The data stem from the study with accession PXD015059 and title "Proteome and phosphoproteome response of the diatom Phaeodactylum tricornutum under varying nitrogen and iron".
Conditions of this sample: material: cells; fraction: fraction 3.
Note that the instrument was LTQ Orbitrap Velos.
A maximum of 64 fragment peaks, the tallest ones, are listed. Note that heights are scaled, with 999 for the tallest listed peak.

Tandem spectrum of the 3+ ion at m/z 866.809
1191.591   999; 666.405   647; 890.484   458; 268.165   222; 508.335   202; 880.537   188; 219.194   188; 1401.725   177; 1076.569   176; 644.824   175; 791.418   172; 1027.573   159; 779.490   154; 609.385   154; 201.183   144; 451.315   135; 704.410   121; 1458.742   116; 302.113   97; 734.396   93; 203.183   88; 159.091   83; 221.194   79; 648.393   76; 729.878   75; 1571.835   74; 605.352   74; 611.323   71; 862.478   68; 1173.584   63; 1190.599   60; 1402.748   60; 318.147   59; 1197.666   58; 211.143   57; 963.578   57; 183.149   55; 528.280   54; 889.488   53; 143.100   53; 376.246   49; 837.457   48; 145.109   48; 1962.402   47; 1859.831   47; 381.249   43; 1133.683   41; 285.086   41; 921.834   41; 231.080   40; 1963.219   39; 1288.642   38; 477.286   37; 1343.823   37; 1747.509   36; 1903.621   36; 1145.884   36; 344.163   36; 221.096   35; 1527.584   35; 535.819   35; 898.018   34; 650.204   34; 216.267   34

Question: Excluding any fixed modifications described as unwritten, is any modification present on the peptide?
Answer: Yes, it carries an iTRAQ 8-plex tag on the N-terminus, oxidation on M13 and an iTRAQ 8-plex tag on K19.

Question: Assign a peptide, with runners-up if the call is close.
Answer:
  [iTRAQ8plex]-ATQEGVWDPLGLM[Oxidation]TLGTGK[iTRAQ8plex]: 99%

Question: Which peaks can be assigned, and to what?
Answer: 451.315 y1 | 508.335 y2 | 609.385 y3 | 666.405 y4 | 779.490 y5 | 880.537 y6 | 1027.573 y7 | 1197.666 y9 | 704.410 y11(2+) | 376.246 b1 | 605.352 b3 | 734.396 b4 | 791.418 b5 | 890.484 b6 | 1076.569 b7 | 1191.591 b8 | 1288.642 b9 | 1401.725 b10 | 1458.742 b11 | 1571.835 b12 | 648.393 y4-H2O | 963.578 y7-CH4SO | 1133.683 y9-CH4SO | 1343.823 y11-CH4SO | 1173.584 b8-H2O | 862.478 a6 | 183.149 internal PL-CO | 211.143 internal PL | 268.165 internal PLG | 302.113 internal WD | 318.147 internal GLM[Oxidation] | 381.249 internal PLGL | 528.280 internal PLGLM[Oxidation] | 159.091 W immonium | 1402.748 b10 13C